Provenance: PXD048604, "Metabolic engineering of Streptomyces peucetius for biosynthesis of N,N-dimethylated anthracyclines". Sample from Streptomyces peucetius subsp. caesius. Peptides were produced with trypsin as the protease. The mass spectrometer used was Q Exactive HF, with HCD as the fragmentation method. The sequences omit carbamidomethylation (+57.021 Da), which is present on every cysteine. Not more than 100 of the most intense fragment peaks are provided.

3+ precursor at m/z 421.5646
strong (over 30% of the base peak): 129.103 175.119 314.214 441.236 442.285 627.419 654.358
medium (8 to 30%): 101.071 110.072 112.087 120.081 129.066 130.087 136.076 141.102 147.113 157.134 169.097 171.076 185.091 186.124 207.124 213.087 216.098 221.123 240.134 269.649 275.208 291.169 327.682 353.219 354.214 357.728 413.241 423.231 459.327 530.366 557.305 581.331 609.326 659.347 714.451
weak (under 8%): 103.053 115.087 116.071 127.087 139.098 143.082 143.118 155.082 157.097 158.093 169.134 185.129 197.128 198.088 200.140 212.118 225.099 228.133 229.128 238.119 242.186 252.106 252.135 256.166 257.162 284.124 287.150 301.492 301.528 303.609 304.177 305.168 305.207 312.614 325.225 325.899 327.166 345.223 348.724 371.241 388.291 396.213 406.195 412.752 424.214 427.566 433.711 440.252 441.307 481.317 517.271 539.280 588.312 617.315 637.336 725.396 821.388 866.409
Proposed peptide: RFHPAPDAPVR
Assignment confidence: 0.99
Chemical formula: C57H87N19O14; Share of listed intensity explained: 44%; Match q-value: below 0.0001; Observed mass: 1261.672 Da; Residues the ladder does not order: R1-F2, D7-A8, P9-V10
Peak labels:
  110.072 imm H
  112.087 imm R-NH3
  120.081 imm F
  141.102 int(PA-CO)
  158.093 y1-NH3+
  169.097 int(PA)
  169.134 int(PV-CO)
  175.119 y1+
  185.091 int(PD-CO)
  186.124 y3++
  197.128 int(PV)
  212.118 b3-H2O++
  213.087 int(PD)
  221.123 b3++
  257.162 y2-NH3+
  269.649 b4++
  284.124 int(APD)
  287.150 b2-NH3+
  304.177 b2+
  305.168 b5++
  327.682 y6++
  354.214 y3-NH3+
  371.241 y3+
  413.241 a3+
  424.214 b3-NH3+
  441.236 b3+
  557.305 y5+
  581.331 a5+
  609.326 b5+
  637.336 y6-NH3+
  654.358 y6+
  725.396 y7+